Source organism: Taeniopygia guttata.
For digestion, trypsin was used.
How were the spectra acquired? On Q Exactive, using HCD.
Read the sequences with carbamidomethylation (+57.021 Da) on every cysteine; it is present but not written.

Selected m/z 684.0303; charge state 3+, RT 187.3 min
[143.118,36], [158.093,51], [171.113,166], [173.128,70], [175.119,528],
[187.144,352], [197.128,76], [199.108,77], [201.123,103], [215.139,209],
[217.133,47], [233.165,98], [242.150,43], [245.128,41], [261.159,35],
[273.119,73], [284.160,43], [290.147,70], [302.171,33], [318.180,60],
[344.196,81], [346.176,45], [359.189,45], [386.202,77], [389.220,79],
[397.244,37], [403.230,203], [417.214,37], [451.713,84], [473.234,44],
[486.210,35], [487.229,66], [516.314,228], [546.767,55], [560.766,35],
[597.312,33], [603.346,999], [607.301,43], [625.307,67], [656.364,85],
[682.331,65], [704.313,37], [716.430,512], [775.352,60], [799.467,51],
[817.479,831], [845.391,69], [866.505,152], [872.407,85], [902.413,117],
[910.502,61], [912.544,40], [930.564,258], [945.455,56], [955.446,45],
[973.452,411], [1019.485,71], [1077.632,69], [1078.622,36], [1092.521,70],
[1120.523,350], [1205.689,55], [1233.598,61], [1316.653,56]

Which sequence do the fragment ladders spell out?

A neutral mass of 2049.069 Da follows from the precursor at m/z 684.0303 with charge 3+.

The y series goes from the C-terminus, and its starting value is water plus a proton (19.018):
y1 175.119: +156.101 = R
y2 290.147: +115.028 = D
y3 403.230: +113.083 = L/I
y4 516.314: +113.084 = L/I
y5 603.346: +87.032 = S
y6 716.430: +113.084 = L/I
y7 817.479: +101.049 = T
y8 930.564: +113.085 = L/I
y9 1077.632: +147.068 = F
y 1205.689: +128.057 = a gap that could be Q, or A + G
The gap from the last y ion to the whole peptide (MH+) is 844.39, which corresponds to residues left unassigned

Starting from a proton (1.007), the b series reads from the N-terminus:
b2 199.108: +198.101 = a gap that could be P + T
b3 346.176: +147.068 = F
b4 417.214: +71.038 = A
b6 625.307: +208.093 = a gap that could be A + H
b7 682.331: +57.024 = G
b8 845.391: +163.060 = Y
b9 902.413: +57.022 = G
b10 973.452: +71.039 = A
b11 1120.523: +147.071 = F
b12 1233.598: +113.075 = L/I

Together the steps give [198.101]FA[208.093]GYGAFLTLSLLDR, with each open stretch written as its mass. I and L are not distinguished.

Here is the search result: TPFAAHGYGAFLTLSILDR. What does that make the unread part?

Gap 198.101 -> TP (198.100)
Gap 208.093 -> AH (208.096)
Its calculated mass is 2049.068 Da, and the precursor gives 2049.069.

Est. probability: 0.99
Ion assignments: y(1)-NH3 158.093, a(2) 171.113, LS-CO internal 173.128, y(1) 175.119, LT-CO internal 187.144, LT-H2O internal 197.128, b(2) 199.108, LS internal 201.123, LT internal 215.139, PF-CO internal 217.133, FL-CO internal 233.165, PF internal 245.128, FL internal 261.159, y(2)-NH3 273.119, TLS-H2O internal 284.160, y(2) 290.147, TLS internal 302.171, a(3) 318.180, b(3) 346.176, y(3)-NH3 386.202, a(4) 389.220, y(3) 403.230, b(4) 417.214, b(9)^2+ 451.713, b(10)^2+ 487.229, y(4) 516.314, b(11)^2+ 560.766, a(6) 597.312, y(5) 603.346, b(6)-H2O 607.301, b(6) 625.307, b(7) 682.331, y(6) 716.430, y(7)-H2O 799.467, y(7) 817.479, b(8) 845.391, b(9) 902.413, y(8)-H2O 912.544, y(8) 930.564, a(10) 945.455, b(10)-H2O 955.446, b(10) 973.452, y(9) 1077.632, a(11) 1092.521, b(11) 1120.523, y(11) 1205.689, b(12) 1233.598, b(13)-H2O 1316.653